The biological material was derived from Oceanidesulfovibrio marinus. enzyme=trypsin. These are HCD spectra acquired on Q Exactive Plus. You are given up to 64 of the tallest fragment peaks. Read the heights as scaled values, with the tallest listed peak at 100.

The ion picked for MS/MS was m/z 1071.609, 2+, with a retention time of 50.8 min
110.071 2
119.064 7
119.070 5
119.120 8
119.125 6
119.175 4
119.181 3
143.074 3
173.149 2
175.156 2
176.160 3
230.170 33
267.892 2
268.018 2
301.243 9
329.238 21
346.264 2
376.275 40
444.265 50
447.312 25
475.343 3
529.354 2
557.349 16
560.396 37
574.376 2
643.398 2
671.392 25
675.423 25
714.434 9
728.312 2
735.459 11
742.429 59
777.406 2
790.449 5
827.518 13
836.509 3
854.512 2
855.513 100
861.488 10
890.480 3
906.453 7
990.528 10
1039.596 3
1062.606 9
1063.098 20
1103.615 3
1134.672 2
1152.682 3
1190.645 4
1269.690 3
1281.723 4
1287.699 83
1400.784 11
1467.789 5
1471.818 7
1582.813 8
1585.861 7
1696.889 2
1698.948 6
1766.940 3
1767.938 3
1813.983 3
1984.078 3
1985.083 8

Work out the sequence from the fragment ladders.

For precursor m/z 1071.609 and charge 2+: neutral mass 2141.203 Da.

y ions: C-terminus first, starting mass water plus a proton (19.018):
y1 376.275: +357.257 = K(+229.16)
y2 447.312: +71.037 = A
y3 560.396: +113.084 = L/I
y4 675.423: +115.027 = D
y5 790.449: +115.026 = D
y6 861.488: +71.039 = A
y7 990.528: +129.040 = E
y8 1103.615: +113.087 = L/I
y9 1190.645: +87.030 = S
y10 1287.699: +97.054 = P
y11 1400.784: +113.085 = L/I
y12 1471.818: +71.034 = A
y13 1585.861: +114.043 = N
y14 1698.948: +113.087 = L/I
y15 1813.983: +115.035 = D
Interval from the last y ion to the full peptide (MH+): 328.23 = V with the terminal +229.16

From a start of one proton (1.007), the b ions read from the N-terminal end:
b1 329.238: +328.231 = V with the terminal +229.16
b2 444.265: +115.027 = D
b3 557.349: +113.084 = L/I
b4 671.392: +114.043 = N
b5 742.429: +71.037 = A
b6 855.513: +113.084 = L/I
b8 1039.596: +184.083 = a gap (could be P + S, in either order)
b9 1152.682: +113.086 = L/I
b10 1281.723: +129.041 = E
b? 1467.789: +186.066 = a gap (could be W, or A + D, or E + G, in either order)
b? 1582.813: +115.024 = D
b? 1766.940: +184.127 = a gap (could be A + L/I, in either order)
What remains between the final b ion and the whole peptide (MH+, less water)? 357.26 = K(+229.16)

The matched peptide reads (tmt)-VDLNALPSIEADDIAK(tmt) and has a calculated mass of 2141.199 Da. Caveat: nothing in these steps tells L from I.

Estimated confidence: 0.99
Matched peaks:
230.170,intact tag
301.243,a1
329.238,b1
376.275,y1
444.265,b2
447.312,y2
529.354,a3
557.349,b3
560.396,y3
643.398,a4
671.392,b4
675.423,y4
714.434,a5
742.429,b5
790.449,y5
827.518,a6
855.513,b6
861.488,y6
990.528,y7
1039.596,b8
1062.606,precursor-18^2
1063.098,precursor-17^2
1103.615,y8
1134.672,b9-18
1152.682,b9
1190.645,y9
1269.690,y10-18
1281.723,b10
1287.699,y10
1400.784,y11
1467.789,b12
1471.818,y12
1582.813,b13
1585.861,y13
1698.948,y14
1766.940,b15
1767.938,b15 M+1
1813.983,y15